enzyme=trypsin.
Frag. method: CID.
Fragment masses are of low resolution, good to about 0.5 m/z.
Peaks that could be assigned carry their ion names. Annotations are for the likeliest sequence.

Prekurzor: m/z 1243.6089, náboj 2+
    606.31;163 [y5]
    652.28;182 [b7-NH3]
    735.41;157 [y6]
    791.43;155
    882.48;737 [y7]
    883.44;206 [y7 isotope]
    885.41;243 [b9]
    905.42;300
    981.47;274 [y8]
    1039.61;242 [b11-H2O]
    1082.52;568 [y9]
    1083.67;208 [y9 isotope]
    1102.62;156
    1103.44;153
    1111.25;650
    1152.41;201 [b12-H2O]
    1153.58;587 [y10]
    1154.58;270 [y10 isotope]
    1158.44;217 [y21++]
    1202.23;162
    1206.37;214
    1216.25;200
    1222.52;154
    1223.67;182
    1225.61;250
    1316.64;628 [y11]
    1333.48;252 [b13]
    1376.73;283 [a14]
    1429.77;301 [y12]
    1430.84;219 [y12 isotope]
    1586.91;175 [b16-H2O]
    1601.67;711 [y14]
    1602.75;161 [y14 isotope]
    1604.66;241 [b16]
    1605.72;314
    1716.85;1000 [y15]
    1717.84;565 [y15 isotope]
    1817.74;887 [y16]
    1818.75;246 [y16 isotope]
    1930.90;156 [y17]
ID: LGVGDNITN[Deamidated]GDLYATVFENTLMK - confident
PTMs: deamidation on N9
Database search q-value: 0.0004
Order taken from the database: L1-G2, V3-N6, G10-D11, N19-K23